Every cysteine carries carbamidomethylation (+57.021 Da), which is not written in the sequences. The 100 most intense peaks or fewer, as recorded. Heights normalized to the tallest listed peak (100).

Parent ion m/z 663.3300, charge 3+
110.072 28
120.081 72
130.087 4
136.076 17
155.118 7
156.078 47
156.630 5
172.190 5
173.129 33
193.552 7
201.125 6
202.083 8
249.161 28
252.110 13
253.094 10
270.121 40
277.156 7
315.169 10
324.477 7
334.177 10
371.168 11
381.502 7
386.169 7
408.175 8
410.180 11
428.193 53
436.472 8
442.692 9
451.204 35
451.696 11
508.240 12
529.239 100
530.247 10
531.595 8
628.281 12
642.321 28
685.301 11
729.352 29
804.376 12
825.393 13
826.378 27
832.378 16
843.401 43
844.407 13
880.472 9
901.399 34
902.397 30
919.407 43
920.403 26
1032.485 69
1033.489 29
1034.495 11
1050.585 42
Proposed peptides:
1) NDRNQGFSLLNSLTGTNH (confidence 0.99)
PTMs: none | Calculated monoisotopic mass: 1986.9508 Da | Share of listed intensity explained: 83% | Taxon: Homo sapiens
Ion assignments: y1 at 156.078, y2 at 270.121, y3 at 371.168, y4 at 428.193, y5 at 529.239, y6 at 642.321, y7 at 729.352, y8 at 843.401, b5 at 628.281, b6 at 685.301, b7 at 832.378, b8 at 919.407, b9 at 1032.485, y2-H2O at 252.110, y2-NH3 at 253.094, y4-H2O at 410.180, y8-H2O at 825.393, y8-NH3 at 826.378, b7-NH3++ at 408.175, b8-H2O at 901.399, b8-H2O++ at 451.204, b8-NH3++ at 451.696, b9-NH3++ at 508.240, a2 at 202.083, a7 at 804.376, internal-SL-CO at 173.129, internal-SL at 201.125, internal-LNS at 315.169, imm H at 110.072, imm F at 120.081, y8 M+1 at 844.407, b8-H2O M+1 at 902.397, b8 M+1 at 920.403, b9 M+1 at 1033.489, b9 M+2 at 1034.495

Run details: The sample analysed here came from Homo sapiens. Fragmentation | HCD.